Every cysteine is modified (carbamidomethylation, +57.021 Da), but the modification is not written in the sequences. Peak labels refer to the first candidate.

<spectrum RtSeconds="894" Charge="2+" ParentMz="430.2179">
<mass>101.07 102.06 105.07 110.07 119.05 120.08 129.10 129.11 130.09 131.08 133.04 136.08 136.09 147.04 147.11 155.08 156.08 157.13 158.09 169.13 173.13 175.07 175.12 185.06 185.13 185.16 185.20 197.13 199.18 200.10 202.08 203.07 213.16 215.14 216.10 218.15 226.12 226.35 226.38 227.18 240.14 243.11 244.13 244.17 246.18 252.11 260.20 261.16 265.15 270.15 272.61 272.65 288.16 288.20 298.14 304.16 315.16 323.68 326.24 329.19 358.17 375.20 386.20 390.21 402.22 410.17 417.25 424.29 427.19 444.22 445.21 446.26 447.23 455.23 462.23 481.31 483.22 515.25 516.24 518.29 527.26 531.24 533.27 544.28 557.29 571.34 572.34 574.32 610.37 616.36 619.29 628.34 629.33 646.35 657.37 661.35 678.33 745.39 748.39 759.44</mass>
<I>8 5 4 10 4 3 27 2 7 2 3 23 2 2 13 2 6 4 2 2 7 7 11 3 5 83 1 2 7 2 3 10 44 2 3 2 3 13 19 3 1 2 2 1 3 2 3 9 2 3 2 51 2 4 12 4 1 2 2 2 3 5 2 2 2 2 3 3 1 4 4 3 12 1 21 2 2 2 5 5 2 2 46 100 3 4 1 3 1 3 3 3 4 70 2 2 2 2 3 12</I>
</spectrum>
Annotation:
* 101.07 = immonium Q
* 129.11 = immonium R
* 158.09 = y1-NH3
* 175.07 = a2
* 175.12 = y1
* 185.06 = b2-H2O
* 203.07 = b2
* 272.65 = y5^2
* 288.16 = a3
* 298.14 = b3-H2O
* 329.19 = y6^2
* 390.21 = y3
* 447.23 = y4
* 527.26 = y5-NH3
* 544.28 = y5
* 657.37 = y6
Putative IDs:
1. DSLPGSQR [0.95]
Matched intensity: 28%; Cleavages seen: 5 of 7; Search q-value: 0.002; From protein: Hamartin (TSC1, Q92574); Protein's organism: Homo sapiens; Measured neutral mass: 858.421 Da
Likely interfering peptide: VLIASNNK [z=2] - y1 147.11, b2 213.16, y2 261.16, b3 326.24, y3 375.20, y4 462.23, y5 533.27, y6 646.35, y7 759.44

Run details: The sample is from Homo sapiens. Experimental condition: strain: MCF7; material: cells; extract: pan-14-3-3 immunoprecipitation. For digestion, trypsin was used. Instrument and fragmentation method: Orbitrap Exploris 480, HCD.